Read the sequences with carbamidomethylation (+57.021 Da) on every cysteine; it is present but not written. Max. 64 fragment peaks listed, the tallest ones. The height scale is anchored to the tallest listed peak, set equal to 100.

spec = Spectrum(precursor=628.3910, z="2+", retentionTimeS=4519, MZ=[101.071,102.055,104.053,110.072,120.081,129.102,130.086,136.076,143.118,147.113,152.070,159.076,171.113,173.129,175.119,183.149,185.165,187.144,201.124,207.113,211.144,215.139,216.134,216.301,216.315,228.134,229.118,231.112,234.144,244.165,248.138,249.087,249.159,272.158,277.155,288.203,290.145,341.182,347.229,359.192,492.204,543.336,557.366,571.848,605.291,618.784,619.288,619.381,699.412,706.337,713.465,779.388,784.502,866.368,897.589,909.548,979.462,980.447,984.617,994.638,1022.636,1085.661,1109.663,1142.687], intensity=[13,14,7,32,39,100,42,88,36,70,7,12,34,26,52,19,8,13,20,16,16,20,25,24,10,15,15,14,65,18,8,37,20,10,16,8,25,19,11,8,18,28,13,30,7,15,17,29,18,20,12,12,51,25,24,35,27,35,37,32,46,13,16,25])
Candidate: LGTSIARPLISK (secure, 99%)
Monoisotopic mass: 1254.7660 Da; Measured neutral mass: 1254.767 Da
Fragment matches: 129.102 is y_1-H2O | 130.086 is y_1-NH3 | 143.118 is a_2 | 147.113 is y_1 | 159.076 is internal GT | 171.113 is b_2 | 173.129 is internal SI-CO | 183.149 is internal PL-CO | 201.124 is internal SI | 211.144 is internal PL | 216.134 is y_2-H2O | 234.144 is y_2 | 244.165 is a_3 | 272.158 is b_3 | 341.182 is b_4-H2O | 347.229 is y_3 | 359.192 is b_4 | 543.336 is y_10 2+ | 557.366 is y_5 | 571.848 is y_11 2+ | 619.381 is precursor-H2O 2+ | 699.412 is b_7 | 713.465 is y_6 | 784.502 is y_7 | 897.589 is y_8 | 909.548 is b_9 | 984.617 is y_9 | 994.638 is a_10 | 1022.636 is b_10 | 1085.661 is y_10 | 1109.663 is b_11 | 1142.687 is y_11
Probably mixed in: QFICTISDDR (2+), giving 175.119 is y_1 | 290.145 is y_2 | 492.204 is y_4 | 605.291 is y_5 | 706.337 is y_6 | 866.368 is y_7

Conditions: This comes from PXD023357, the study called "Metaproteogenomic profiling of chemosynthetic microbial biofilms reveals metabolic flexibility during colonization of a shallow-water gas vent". Recorded for this sample: organism: microbial mat metagenome (Epsilon- and Gammaproteobacteria); material: filamentous microbial biofilm; setting: shallow-water marine gas vent, about 3 m depth; extract: total protein, Laemmli buffer and urea, in-gel trypsin digest; method: label-free nanoLC-MS/MS, C18, Q Exactive HF, data-dependent acquisition. The protease here was trypsin.